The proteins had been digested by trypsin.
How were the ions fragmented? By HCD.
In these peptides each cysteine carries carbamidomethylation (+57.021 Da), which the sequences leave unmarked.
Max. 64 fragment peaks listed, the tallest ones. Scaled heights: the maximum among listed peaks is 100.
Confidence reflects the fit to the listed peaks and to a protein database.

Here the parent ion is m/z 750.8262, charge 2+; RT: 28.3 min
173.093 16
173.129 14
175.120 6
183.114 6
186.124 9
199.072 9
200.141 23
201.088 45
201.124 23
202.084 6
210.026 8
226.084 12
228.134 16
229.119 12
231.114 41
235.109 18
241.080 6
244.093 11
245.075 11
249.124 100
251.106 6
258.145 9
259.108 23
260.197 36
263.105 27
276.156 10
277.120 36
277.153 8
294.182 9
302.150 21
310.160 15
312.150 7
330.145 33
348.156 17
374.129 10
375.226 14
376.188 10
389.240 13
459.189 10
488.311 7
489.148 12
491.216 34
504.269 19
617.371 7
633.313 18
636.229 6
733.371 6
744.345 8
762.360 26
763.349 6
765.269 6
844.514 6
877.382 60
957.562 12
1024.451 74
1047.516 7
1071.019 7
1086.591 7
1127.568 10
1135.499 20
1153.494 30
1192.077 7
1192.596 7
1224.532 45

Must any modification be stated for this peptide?
None to report.

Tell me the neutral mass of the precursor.
The neutral mass is 1499.638 Da, from (m/z − 1.00728) × 2.

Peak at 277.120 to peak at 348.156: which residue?
The spacing of 71.036 matches alanine (A), whose residue mass is 71.037.

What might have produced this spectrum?
EFAEFDEEDLEK (0.99)

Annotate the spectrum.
{"173.093": "int AE-CO", "201.088": "int AE", "201.124": "int DL-CO", "229.119": "int DL", "235.109": "int FD-CO", "245.075": "int DE", "249.124": "a2", "258.145": "y2-H2O", "259.108": "b2-H2O", "263.105": "int FD", "276.156": "y2", "277.120": "b2", "330.145": "b3-H2O", "348.156": "b3", "389.240": "y3", "459.189": "b4-H2O", "489.148": "int DEED", "504.269": "y4", "633.313": "y5", "744.345": "y6-H2O", "762.360": "y6", "877.382": "y7", "1024.451": "y8", "1153.494": "y9", "1224.532": "y10"}

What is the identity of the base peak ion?
The peak at m/z 249.124 belongs to a2, i.e. the first 2 residues (EF), charge 1+, minus CO.

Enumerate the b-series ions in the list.
b2 and b3.